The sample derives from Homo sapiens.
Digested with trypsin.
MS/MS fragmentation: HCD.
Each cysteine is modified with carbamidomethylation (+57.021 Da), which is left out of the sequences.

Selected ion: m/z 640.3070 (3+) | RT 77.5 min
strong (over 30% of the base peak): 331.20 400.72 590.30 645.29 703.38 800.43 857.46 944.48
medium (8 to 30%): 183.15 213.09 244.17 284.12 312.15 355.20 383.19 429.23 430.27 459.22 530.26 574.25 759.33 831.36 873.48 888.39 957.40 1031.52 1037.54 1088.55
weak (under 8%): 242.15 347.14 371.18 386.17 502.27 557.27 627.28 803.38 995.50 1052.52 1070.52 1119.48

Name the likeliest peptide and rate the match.
APDVFDWGSSGPLCVSPK
Posterior probability: 0.99

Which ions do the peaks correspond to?
  213.09 internal PD
  244.17 y(2)
  284.12 b(3)
  312.15 internal PDV
  331.20 y(3)
  347.14 internal CVS
  355.20 a(4)
  371.18 internal PLC
  383.19 b(4)
  400.72 y(7) 2+
  429.23 y(8) 2+
  430.27 y(4)
  459.22 internal PDVF
  502.27 a(5)
  530.26 b(5)
  557.27 internal PLCVS
  574.25 internal PDVFD
  590.30 y(5)
  627.28 b(6)-H2O
  645.29 b(6)
  703.38 y(6)
  800.43 y(7)
  803.38 a(7)
  831.36 b(7)
  857.46 y(8)
  888.39 b(8)
  944.48 y(9)
  957.40 b(9)-H2O
  1031.52 y(10)
  1070.52 y(11)-H2O
  1088.55 y(11)
  1119.48 b(11)